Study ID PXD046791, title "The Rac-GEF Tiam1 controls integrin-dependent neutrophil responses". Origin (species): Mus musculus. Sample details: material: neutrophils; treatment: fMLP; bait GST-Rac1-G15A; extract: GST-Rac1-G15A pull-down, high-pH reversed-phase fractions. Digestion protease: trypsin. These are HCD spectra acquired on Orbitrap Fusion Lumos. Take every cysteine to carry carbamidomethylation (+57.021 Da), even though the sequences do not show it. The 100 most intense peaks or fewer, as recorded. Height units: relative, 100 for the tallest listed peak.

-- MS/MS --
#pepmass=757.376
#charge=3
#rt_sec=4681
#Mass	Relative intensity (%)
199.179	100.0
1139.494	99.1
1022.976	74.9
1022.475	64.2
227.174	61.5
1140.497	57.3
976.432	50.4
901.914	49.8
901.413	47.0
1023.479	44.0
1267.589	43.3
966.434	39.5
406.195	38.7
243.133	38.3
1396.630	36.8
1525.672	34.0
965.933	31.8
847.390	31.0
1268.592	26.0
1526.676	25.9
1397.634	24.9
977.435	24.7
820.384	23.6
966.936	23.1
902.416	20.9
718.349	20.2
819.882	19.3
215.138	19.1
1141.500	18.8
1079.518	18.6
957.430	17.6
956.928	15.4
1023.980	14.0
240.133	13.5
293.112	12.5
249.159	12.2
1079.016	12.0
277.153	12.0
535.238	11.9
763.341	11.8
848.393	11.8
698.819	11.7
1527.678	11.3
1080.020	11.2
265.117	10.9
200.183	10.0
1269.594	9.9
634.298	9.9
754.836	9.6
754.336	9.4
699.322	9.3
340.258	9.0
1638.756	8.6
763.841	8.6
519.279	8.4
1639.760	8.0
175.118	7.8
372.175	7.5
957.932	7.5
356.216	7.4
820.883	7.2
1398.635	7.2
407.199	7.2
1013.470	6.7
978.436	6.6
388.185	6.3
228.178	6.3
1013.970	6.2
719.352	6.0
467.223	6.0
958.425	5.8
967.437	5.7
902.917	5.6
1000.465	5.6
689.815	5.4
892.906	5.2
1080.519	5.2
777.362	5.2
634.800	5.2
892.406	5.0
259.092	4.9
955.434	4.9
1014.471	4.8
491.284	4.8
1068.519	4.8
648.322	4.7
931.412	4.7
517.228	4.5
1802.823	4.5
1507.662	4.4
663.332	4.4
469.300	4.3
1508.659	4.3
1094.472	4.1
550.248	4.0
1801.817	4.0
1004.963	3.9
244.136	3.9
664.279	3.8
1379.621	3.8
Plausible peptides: none found